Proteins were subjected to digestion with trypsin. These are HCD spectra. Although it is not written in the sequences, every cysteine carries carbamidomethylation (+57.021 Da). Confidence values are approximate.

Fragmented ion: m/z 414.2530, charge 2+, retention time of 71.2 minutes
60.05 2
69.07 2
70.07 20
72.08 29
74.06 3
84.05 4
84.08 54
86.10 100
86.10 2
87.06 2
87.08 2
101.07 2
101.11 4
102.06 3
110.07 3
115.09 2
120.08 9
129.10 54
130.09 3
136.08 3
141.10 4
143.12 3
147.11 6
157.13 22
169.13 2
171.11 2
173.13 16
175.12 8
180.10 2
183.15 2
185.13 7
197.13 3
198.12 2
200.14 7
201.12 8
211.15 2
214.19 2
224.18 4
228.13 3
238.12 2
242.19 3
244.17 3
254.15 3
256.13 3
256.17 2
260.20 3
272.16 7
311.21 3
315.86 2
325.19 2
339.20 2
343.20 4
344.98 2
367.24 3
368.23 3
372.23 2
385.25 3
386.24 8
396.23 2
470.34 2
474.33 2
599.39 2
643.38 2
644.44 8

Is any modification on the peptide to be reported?
No, there is none to report.

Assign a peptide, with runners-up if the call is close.
LTGIAQPK [0.98]

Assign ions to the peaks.
imm P 70.07, imm T 74.06, imm Q-NH3 84.05, imm K-NH3 84.08, imm L/I 86.10, imm Q 101.07, imm K 101.11, y1-H2O 129.10, y1-NH3 130.09, y1 147.11, b2-H2O 197.13, y2 244.17, b3-H2O 254.15, b3 272.16, int(TGIA) 343.20, b4-H2O 367.24, y3 372.23, b4 385.25